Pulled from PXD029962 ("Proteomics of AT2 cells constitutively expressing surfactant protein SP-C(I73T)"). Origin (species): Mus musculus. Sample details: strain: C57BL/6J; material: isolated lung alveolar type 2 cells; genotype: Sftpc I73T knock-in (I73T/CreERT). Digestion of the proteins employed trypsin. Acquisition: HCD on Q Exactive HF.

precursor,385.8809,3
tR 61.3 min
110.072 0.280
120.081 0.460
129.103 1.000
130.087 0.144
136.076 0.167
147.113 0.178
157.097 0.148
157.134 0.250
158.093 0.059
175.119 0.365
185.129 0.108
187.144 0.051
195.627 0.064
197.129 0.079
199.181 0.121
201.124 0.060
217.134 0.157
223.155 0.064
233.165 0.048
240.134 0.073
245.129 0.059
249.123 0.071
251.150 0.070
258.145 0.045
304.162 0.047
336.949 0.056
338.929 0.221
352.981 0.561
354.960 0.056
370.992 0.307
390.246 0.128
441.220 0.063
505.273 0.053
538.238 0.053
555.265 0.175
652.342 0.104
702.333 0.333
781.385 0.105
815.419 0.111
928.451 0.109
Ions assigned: 175.119 y1, 304.162 y2, 441.220 y3, 555.265 y4, 702.333 y5, 815.419 y6, 157.097 b2, 158.093 y1-NH3, 538.238 y4-NH3, 129.103 a2, 157.134 internal-AL-CO, 185.129 internal-AL, 110.072 imm(H), 120.081 imm(F)
Hits:
  GVALIFNHER 99%
Calculated monoisotopic mass: 1154.6196 Da; Intensity explained: 52%; Bonds covered: 7 of 9; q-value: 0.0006; Observed mass: 1154.621 Da